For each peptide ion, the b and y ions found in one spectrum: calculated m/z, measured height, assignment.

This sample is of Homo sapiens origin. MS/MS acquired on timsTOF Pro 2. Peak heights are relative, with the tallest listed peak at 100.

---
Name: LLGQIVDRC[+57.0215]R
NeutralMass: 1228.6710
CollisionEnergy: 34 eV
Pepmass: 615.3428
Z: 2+
peaks:
- {mz: 491.251, intensity: 100, ann: "y3"}
- {mz: 227.175, intensity: 89, ann: "b2"}
- {mz: 624.408, intensity: 83, ann: "b6"}
- {mz: 284.197, intensity: 57, ann: "b3"}
- {mz: 412.255, intensity: 54, ann: "b4"}
- {mz: 335.150, intensity: 39, ann: "y2"}
- {mz: 739.435, intensity: 39, ann: "b7"}
- {mz: 525.340, intensity: 33, ann: "b5"}
- {mz: 818.430, intensity: 31, ann: "y6"}
- {mz: 1055.567, intensity: 31, ann: "b9"}
- {mz: 946.489, intensity: 29, ann: "y7"}
- {mz: 895.536, intensity: 16, ann: "b8"}
- {mz: 705.346, intensity: 14, ann: "y5"}

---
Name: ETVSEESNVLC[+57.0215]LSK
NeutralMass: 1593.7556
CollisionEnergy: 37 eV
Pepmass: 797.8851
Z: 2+
peaks:
- {mz: 507.260, intensity: 100, ann: "y4"}
- {mz: 1265.604, intensity: 62, ann: "y11"}
- {mz: 1049.530, intensity: 57, ann: "y9"}
- {mz: 620.344, intensity: 56, ann: "y5"}
- {mz: 347.229, intensity: 54, ann: "y3"}
- {mz: 234.145, intensity: 52, ann: "y2"}
- {mz: 546.241, intensity: 51, ann: "b5"}
- {mz: 330.166, intensity: 43, ann: "b3"}
- {mz: 719.412, intensity: 38, ann: "y6"}
- {mz: 231.098, intensity: 35, ann: "b2"}
- {mz: 920.487, intensity: 30, ann: "y8"}
- {mz: 1248.541, intensity: 29, ann: "b11"}
- {mz: 833.455, intensity: 28, ann: "y7"}
- {mz: 1178.572, intensity: 18, ann: "y10"}
- {mz: 675.283, intensity: 18, ann: "b6"}
- {mz: 1364.673, intensity: 17, ann: "y12"}
- {mz: 762.315, intensity: 16, ann: "b7"}
- {mz: 1448.657, intensity: 16, ann: "b13"}
- {mz: 417.198, intensity: 14, ann: "b4"}
- {mz: 975.427, intensity: 9, ann: "b9"}
- {mz: 1088.511, intensity: 9, ann: "b10"}
- {mz: 876.358, intensity: 7, ann: "b8"}
- {mz: 1361.625, intensity: 7, ann: "b12"}

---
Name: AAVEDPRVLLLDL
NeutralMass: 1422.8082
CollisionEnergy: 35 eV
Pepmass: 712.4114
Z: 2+
peaks:
- {mz: 360.213, intensity: 100, ann: "y3"}
- {mz: 951.526, intensity: 83, ann: "b9"}
- {mz: 1064.610, intensity: 67, ann: "b10"}
- {mz: 1182.673, intensity: 64, ann: "y10"}
- {mz: 486.219, intensity: 61, ann: "b5"}
- {mz: 938.603, intensity: 51, ann: "y8"}
- {mz: 242.150, intensity: 50, ann: "b3"}
- {mz: 1053.630, intensity: 50, ann: "y9"}
- {mz: 371.193, intensity: 38, ann: "b4"}
- {mz: 1177.694, intensity: 33, ann: "b11"}
- {mz: 838.442, intensity: 21, ann: "b8"}
- {mz: 247.129, intensity: 11, ann: "y2"}
- {mz: 1292.721, intensity: 11, ann: "b12"}
- {mz: 586.381, intensity: 10, ann: "y5"}
- {mz: 1281.741, intensity: 10, ann: "y11"}
- {mz: 739.373, intensity: 9, ann: "b7"}

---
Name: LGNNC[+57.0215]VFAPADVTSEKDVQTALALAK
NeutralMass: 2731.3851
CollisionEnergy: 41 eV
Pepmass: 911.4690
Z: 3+
peaks:
- {mz: 559.229, intensity: 100, ann: "b5"}
- {mz: 1038.055, intensity: 99, ann: "y20++"}
- {mz: 399.199, intensity: 92, ann: "b4"}
- {mz: 1087.589, intensity: 88, ann: "y21++"}
- {mz: 1029.594, intensity: 71, ann: "y10"}
- {mz: 964.520, intensity: 69, ann: "y19++"}
- {mz: 687.440, intensity: 61, ann: "y7"}
- {mz: 658.298, intensity: 60, ann: "b6"}
- {mz: 929.002, intensity: 52, ann: "y18++"}
- {mz: 737.909, intensity: 42, ann: "y14++"}
- {mz: 876.403, intensity: 42, ann: "b8"}
- {mz: 973.456, intensity: 38, ann: "b9"}
- {mz: 1044.493, intensity: 32, ann: "b10"}
- {mz: 1157.689, intensity: 30, ann: "y11"}
- {mz: 805.366, intensity: 26, ann: "b7"}
- {mz: 1159.520, intensity: 17, ann: "b11"}
- {mz: 1167.604, intensity: 16, ann: "y22++"}
- {mz: 402.271, intensity: 13, ann: "y4"}
- {mz: 909.920, intensity: 13, ann: "b17++"}
- {mz: 1373.763, intensity: 13, ann: "y13"}

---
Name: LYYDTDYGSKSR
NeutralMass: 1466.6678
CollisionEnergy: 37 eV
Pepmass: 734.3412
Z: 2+
peaks:
- {mz: 277.155, intensity: 100, ann: "b2"}
- {mz: 1191.528, intensity: 85, ann: "y10"}
- {mz: 656.293, intensity: 66, ann: "b5"}
- {mz: 1028.464, intensity: 51, ann: "y9"}
- {mz: 555.245, intensity: 45, ann: "b4"}
- {mz: 697.363, intensity: 39, ann: "y6"}
- {mz: 390.246, intensity: 38, ann: "y3"}
- {mz: 913.437, intensity: 32, ann: "y8"}
- {mz: 534.299, intensity: 29, ann: "y5"}
- {mz: 440.218, intensity: 27, ann: "b3"}
- {mz: 812.390, intensity: 27, ann: "y7"}
- {mz: 262.151, intensity: 13, ann: "y2"}
- {mz: 1354.591, intensity: 12, ann: "y11"}